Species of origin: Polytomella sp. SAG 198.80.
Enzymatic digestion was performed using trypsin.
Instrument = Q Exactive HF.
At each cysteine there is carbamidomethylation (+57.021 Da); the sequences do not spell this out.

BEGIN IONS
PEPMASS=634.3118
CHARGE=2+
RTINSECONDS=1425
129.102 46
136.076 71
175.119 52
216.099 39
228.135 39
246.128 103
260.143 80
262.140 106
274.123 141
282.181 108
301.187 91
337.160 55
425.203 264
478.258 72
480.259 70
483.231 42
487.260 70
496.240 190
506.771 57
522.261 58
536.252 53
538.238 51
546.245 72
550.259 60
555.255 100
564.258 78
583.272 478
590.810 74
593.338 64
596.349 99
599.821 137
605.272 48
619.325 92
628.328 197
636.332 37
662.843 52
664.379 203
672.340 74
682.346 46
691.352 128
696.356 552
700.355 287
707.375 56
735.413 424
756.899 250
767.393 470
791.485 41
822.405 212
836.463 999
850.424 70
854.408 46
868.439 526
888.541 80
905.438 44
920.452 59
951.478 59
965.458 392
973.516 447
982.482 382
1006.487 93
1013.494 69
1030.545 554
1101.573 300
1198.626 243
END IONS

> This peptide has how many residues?
A total of 12 residues.

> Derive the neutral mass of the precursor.
1266.609 Da, the result of (m/z minus 1.00728) times 2.

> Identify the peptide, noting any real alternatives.
GDLNTALSAYDK
Probability: 99%

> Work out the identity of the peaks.
y2 262.14
y3 425.20
y4 496.24
y5 583.27
y6 696.36
y7 767.39
y8 868.44
y9 982.48
b10 1006.49
y1-H2O 129.10
y8-H2O 850.42
y9-NH3 965.46
y9-NH3²⁺ 483.23
Imm-Y 136.08

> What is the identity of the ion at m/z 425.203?
m/z 425.203 is identified as y3, representing the last 3 residues (YDK), charge 1+.